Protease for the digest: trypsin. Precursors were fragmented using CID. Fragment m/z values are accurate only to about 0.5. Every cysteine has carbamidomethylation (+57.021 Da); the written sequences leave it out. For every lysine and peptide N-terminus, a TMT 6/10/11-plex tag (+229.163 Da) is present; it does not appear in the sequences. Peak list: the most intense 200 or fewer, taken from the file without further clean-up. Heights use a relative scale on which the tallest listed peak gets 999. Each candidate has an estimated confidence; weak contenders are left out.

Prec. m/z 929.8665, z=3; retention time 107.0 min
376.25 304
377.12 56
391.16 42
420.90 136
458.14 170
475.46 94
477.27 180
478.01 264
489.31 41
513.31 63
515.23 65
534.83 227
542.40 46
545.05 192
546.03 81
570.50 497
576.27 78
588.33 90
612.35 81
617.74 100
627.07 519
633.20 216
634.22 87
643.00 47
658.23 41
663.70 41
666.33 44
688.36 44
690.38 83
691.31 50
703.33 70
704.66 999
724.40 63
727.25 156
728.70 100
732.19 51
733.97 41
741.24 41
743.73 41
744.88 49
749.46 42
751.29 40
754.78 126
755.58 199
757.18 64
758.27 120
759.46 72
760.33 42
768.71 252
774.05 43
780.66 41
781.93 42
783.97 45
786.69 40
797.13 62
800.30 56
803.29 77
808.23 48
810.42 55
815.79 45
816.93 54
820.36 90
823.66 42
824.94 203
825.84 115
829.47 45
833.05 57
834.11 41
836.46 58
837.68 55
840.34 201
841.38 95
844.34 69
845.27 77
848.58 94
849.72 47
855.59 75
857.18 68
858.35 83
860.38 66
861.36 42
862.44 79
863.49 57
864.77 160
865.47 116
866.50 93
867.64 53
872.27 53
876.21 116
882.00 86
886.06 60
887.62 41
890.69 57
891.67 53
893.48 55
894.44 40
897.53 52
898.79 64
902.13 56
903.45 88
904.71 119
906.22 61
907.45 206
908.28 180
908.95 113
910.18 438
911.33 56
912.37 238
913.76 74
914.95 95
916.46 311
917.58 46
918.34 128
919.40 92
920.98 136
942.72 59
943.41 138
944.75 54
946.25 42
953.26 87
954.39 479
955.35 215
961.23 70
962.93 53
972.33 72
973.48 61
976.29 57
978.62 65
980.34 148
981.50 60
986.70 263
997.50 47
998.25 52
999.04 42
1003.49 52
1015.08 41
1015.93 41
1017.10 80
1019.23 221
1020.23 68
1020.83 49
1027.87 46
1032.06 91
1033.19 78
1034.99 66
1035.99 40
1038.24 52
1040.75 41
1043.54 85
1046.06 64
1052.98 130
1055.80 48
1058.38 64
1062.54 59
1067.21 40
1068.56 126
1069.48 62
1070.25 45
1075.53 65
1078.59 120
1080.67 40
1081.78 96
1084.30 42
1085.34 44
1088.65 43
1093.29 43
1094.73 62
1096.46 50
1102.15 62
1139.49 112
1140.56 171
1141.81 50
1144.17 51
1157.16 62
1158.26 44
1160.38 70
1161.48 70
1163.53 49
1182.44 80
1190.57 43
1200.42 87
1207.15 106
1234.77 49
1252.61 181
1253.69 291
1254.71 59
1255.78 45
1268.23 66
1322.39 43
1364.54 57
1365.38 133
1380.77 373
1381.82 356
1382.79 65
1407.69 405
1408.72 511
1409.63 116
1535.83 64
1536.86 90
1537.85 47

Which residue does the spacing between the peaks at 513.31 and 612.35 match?
Taking the difference yields 99.04, in agreement with valine (V), residue mass 99.07.

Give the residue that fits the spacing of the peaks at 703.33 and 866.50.
The gap amounts to 163.17; the matching residue is tyrosine (Y) at residue mass 163.06.

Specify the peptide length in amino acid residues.
The peptide is 21 residues long.

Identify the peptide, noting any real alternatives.
LAVVDLIDAIQPGCINYDLVK
Certainty: 99%

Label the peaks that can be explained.
376.25,y1+
377.12,y1+ isotope
513.31,b3+
570.50,b9++ or y3-H2O+
588.33,y3+
612.35,b4+
627.07,b10++
703.33,y4+
704.66,y10++
824.94,y12++
866.50,y5+
867.64,y5+ isotope
904.71,b15++
1043.54,b17++
1068.56,b8+
1069.48,b8+ isotope
1207.15,b20++
1253.69,y8+
1254.71,y8+ isotope
1380.77,b11+
1381.82,b11+ isotope
1407.69,y10+
1535.83,y11+

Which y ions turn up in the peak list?
y1, y3, y4, y5, y8, y10, y11 and y12.